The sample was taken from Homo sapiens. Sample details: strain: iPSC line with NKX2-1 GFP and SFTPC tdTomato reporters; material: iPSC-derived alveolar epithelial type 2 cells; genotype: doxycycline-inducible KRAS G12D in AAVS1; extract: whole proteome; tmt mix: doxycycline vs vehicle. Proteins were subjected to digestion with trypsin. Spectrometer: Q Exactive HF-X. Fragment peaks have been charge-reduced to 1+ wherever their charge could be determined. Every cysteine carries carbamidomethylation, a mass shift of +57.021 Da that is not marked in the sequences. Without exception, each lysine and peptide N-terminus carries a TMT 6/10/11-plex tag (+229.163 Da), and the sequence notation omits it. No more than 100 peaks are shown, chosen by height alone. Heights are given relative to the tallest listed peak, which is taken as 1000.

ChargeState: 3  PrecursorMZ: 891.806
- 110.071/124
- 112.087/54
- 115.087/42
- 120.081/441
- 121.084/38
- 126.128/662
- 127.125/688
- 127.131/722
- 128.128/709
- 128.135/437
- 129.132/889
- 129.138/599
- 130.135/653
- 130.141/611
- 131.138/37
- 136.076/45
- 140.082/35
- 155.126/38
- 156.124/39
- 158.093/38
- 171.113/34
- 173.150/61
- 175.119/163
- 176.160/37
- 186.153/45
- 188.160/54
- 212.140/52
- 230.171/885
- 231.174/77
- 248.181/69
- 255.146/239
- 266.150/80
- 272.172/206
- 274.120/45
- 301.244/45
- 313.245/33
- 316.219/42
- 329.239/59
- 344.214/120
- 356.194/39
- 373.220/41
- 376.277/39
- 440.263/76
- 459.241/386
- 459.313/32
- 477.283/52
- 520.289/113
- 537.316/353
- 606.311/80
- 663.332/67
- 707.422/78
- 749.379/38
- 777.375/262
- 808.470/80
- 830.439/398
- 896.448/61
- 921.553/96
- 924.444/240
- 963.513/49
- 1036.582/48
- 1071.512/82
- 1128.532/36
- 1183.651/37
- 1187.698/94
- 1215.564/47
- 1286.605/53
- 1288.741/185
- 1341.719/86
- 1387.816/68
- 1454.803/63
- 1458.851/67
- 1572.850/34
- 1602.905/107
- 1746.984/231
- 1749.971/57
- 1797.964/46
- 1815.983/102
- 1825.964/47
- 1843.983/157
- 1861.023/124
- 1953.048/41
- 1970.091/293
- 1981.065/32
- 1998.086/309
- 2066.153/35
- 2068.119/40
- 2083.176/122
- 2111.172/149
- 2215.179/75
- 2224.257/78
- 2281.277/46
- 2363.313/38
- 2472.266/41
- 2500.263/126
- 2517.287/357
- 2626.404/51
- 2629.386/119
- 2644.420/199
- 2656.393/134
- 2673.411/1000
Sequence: NDFGNFFGSAVTKPSSSVTPR
P(correct): 99%
Calculated monoisotopic mass: 2672.3964 Da | Bonds covered: 16 of 20 | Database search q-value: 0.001 | Protein's organism: Homo sapiens | Order taken from the database: P14-V18
Fragment annotation: 175.119 is y1+ | 272.172 is y2+ | 373.220 is y3+ | 830.439 is y8+ | 1187.698 is y9+ | 1288.741 is y10+ | 1387.816 is y11+ | 1458.851 is y12+ | 1602.905 is y14+ | 1749.971 is y15+ | 2068.119 is y18+ | 2215.179 is y19+ | 344.214 is b1+ | 459.241 is b2+ | 606.311 is b3+ | 663.332 is b4+ | 777.375 is b5+ | 924.444 is b6+ | 1071.512 is b7+ | 1128.532 is b8+ | 1215.564 is b9+ | 1286.605 is b10+ | 1843.983 is b13+ | 158.093 is y1-NH3+ | 255.146 is y2-NH3+ | 356.194 is y3-NH3+ | 1825.964 is b13-H2O+ | 316.219 is a1+ | 749.379 is a5+ | 896.448 is a6+ | 1815.983 is a13+ | 2673.411 is parent+ | 112.087 is immonium R-NH3 | 120.081 is immonium F | 230.171 is intact tag | 126.128 is reporter ion | 127.125 is reporter ion | 127.131 is reporter ion | 128.128 is reporter ion | 128.135 is reporter ion | 129.132 is reporter ion | 129.138 is reporter ion | 130.135 is reporter ion | 130.141 is reporter ion | 131.138 is reporter ion | 121.084 is immonium F isotope | 231.174 is intact tag isotope